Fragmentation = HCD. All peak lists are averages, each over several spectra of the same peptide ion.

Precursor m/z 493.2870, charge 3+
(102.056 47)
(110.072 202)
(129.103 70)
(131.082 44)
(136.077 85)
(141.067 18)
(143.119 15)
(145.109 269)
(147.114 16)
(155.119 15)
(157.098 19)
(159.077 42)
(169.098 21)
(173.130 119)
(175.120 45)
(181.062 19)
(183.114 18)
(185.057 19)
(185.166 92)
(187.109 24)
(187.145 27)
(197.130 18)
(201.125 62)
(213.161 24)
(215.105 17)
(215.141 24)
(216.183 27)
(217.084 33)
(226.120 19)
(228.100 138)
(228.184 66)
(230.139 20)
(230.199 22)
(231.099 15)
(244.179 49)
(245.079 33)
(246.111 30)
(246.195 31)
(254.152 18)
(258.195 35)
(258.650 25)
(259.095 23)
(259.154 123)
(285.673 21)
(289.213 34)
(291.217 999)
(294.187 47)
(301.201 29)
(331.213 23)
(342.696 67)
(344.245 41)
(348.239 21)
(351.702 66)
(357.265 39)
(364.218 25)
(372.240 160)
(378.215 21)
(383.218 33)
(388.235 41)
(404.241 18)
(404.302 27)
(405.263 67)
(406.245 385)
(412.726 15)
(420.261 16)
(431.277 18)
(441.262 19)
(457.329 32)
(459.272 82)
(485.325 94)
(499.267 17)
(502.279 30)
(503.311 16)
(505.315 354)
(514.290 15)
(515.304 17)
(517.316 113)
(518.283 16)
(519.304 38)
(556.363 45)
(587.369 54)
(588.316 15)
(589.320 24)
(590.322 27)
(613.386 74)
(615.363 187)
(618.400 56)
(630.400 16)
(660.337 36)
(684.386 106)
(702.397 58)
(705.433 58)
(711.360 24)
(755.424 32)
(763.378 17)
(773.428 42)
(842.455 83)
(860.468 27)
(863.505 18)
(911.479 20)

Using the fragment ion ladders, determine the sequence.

Since the precursor at m/z 493.2870 has charge 3+, its neutral mass is 1476.839 Da.

y-ion ladder, read starting at the C-terminus, from H2O plus a proton (19.018):
y1 291.217: +272.199 = K(+144.10)
y2 406.245: +115.028 = D
y3 505.315: +99.070 = V
y4 618.400: +113.085 = L/I
y5 705.433: +87.033 = S
y7 863.505: +158.072 = maybe A + S, or G + T; order not shown
Intact peptide (MH+) less the final y ion: 614.34 = a stretch that the mass alone does not identify

Start at 1.007 (a proton) and follow the b series from the N-terminus:
b1 244.179: +243.172 = V with the terminal +144.10
b2 331.213: +87.034 = S
b3 459.272: +128.059 = Q
b? 615.363: +156.091 = maybe R, or G + V; order not shown
b? 702.397: +87.034 = S
b? 773.428: +71.031 = A
b? 860.468: +87.040 = S

Combined: (itraq4)-VSQ[gap 156.091]SASLVDK(itraq4). These steps give only the mass of each gap. Mass does not tell L from I, so L stands for either.

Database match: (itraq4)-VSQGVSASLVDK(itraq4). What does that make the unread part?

- GV: calculated 156.090, observed 156.091
Its calculated mass is 1476.839 Da, and the precursor gives 1476.839.

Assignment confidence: 99%
Matched peaks: 129.10 GV-CO internal | 131.08 SA-CO internal | 141.07 SA-H2O internal | 145.11 whole tag | 157.10 GV internal | 159.08 SA internal | 169.10 VS-H2O internal | 173.13 SL-CO internal | 183.11 SL-H2O internal | 185.17 LV-CO internal | 187.11 VS internal | 201.13 SL internal | 213.16 LV internal | 215.11 VD internal | 216.18 a1 | 228.10 SAS-H2O internal | 244.18 b1 | 246.11 SAS internal | 291.22 y1 | 331.21 b2 | 383.22 y10+++ | 388.24 y2-H2O | 406.25 y2 | 431.28 a3 | 441.26 b3-H2O | 459.27 b3 | 499.27 b4-NH3 | 505.32 y3 | 587.37 a5 | 615.36 b5 | 618.40 y4 | 684.39 b6-H2O | 702.40 b6 | 705.43 y5 | 755.42 b7-H2O | 773.43 b7 | 842.46 b8-H2O | 860.47 b8 | 863.51 y7